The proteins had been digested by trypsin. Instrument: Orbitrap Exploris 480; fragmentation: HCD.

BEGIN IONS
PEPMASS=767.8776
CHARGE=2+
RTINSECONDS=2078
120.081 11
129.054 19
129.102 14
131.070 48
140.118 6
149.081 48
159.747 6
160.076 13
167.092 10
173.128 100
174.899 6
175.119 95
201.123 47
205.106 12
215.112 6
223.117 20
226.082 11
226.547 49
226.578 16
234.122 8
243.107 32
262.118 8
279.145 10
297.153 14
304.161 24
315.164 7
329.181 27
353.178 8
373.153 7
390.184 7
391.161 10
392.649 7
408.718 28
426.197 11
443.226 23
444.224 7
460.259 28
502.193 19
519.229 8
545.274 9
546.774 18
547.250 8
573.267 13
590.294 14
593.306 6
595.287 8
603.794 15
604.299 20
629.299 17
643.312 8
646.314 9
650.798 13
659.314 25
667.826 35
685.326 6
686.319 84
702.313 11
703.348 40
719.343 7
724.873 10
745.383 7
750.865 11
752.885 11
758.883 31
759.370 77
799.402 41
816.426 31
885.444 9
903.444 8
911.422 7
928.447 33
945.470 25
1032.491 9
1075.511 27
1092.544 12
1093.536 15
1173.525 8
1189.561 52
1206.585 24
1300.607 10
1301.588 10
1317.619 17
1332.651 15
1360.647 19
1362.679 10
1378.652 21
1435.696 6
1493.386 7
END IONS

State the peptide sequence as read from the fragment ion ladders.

Neutral precursor mass: 1533.741 Da, from m/z 767.8776 at charge 2+.

From the C-terminus, the y series, with water plus one proton (19.018) as its origin:
y1 175.119: +156.101 = R
y2 304.161: +129.042 = E
y3 460.259: +156.098 = R
y ion 703.348: +243.089 = possibly D + Q, or E + N, or G + W
y ion 816.426: +113.078 = L/I
y ion 945.470: +129.044 = E
y ion 1092.544: +147.074 = F
y ion 1206.585: +114.041 = N
From the final y ion to the whole peptide (MH+): 328.16 = a stretch that the mass alone does not identify

b ladder (N-terminus first), start = proton (1.007):
b2 201.123: +200.116 = possibly L/I + S, or T + V
b3 329.181: +128.058 = Q
b4 443.226: +114.045 = N
b5 590.294: +147.068 = F
b6 719.343: +129.049 = E
b ion 1075.511: +356.168 = a stretch that the mass alone does not identify
b ion 1360.647: +285.136 = possibly E + R, or V + W
MH+ less water exceeds the last b ion by 156.09, corresponding to R

Sequence with mass gaps: [200.116]QNFEL[243.089]RER. Each L may be isoleucine.

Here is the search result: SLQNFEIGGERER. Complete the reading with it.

SL weighs 200.116, for the gap of 200.116.
GGE weighs 243.086, for the gap of 243.089.
Calculated mass 1533.754 Da; observed 1533.741 Da.

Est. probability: 90%
Identified fragments:
imm(F)	120.081
a2	173.128
y1	175.119
b2	201.123
internal QN-CO	215.112
internal NF-CO	234.122
internal QN	243.107
internal NF	262.118
y2	304.161
b3	329.181
internal NFE-H2O	373.153
internal NFE	391.161
y7++	408.718
b4-NH3	426.197
b4	443.226
y3	460.259
y9++	546.774
b5-NH3	573.267
b5	590.294
y10-NH3++	595.287
y10++	603.794
y10++ isotope	604.299
y5-NH3	629.299
y11-NH3++	659.314
y11++	667.826
y6-NH3	686.319
b6-NH3	702.313
y6	703.348
b6	719.343
prec-H2O++	758.883
prec-NH3++	759.370
y7-NH3	799.402
y7	816.426
b9-H2O	928.447
y8	945.470
b10	1075.511
y9	1092.544
y10-NH3	1189.561
y10	1206.585
y11-NH3	1317.619
a12	1332.651
b12	1360.647